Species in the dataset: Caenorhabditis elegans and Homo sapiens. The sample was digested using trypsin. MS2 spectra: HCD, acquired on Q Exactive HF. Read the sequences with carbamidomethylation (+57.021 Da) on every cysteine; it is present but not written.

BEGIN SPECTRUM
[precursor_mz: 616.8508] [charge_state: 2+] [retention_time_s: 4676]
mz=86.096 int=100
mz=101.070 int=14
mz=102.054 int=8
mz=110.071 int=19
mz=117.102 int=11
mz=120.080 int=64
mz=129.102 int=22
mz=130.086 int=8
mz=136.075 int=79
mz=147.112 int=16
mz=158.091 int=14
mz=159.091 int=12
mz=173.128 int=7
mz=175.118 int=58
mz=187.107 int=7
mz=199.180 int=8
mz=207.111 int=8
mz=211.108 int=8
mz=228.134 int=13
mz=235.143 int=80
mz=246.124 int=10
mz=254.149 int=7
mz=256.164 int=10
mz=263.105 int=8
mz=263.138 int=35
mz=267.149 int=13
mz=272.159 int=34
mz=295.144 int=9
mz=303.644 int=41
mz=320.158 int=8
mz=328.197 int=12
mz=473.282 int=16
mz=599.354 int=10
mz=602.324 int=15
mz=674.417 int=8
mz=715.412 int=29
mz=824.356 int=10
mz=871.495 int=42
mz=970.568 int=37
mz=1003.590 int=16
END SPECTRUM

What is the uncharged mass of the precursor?
1231.687 Da, found by subtracting 1.00728 from the m/z and multiplying the difference by 2.

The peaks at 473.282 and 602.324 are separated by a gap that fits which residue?
A gap of 129.042 fits glutamate (E), residue mass 129.043.

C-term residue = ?
R = arginine.

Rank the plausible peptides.
YVVGVLEAAGVR
Confidence: secure, 99%
Could also be: none

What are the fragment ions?
mz,ion
86.096,L/I immonium
102.054,E immonium
136.075,Y immonium
158.091,y1-NH3
175.118,y1
228.134,internal-AGV
235.143,a2
256.164,internal-VVG
263.138,b2
473.282,y5
602.324,y6
715.412,y7
871.495,y9
970.568,y10